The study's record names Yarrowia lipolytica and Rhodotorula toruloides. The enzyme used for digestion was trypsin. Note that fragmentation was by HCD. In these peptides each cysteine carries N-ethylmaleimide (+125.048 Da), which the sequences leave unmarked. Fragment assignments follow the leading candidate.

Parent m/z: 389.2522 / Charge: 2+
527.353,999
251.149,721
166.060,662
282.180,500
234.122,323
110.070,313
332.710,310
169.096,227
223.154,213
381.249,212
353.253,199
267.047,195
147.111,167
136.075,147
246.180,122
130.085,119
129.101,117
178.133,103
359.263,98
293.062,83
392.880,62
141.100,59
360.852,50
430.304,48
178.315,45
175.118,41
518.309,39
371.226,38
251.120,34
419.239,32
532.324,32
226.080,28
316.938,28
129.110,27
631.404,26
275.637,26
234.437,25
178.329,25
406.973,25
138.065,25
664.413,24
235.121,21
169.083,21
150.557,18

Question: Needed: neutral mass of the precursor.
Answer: 776.490 Da; that is (m/z − 1.00728) times 2.

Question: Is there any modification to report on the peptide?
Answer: Nope.

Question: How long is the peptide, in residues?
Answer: It has 7 residues.

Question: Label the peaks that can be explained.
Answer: imm(H) (110.070), y1-H2O (129.101), y1-NH3 (130.085), internal PA-CO (141.100), y1 (147.111), internal PA (169.096), a2 (223.154), internal HP (235.121), y2 (246.180), b2 (251.149), internal PAL (282.180), y6++ (332.710), y3 (359.263), internal PALV (381.249), b4 (419.239), y4 (430.304), y5 (527.353), b5 (532.324), y6 (664.413)

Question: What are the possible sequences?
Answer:
1. IHPALVK [confident, 99%]

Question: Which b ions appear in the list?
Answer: b2, b4 and b5.

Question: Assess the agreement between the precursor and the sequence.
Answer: The m/z calculates to 389.2527, so the error is -1.3 ppm.

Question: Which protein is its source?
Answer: Succinate dehydrogenase assembly factor 2, mitochondrial (FGENESH: predicted gene_2.167, A0A0K3C913, Rhodotorula toruloides), residues 43 to 49 (not unique: other genes encoding it, 3).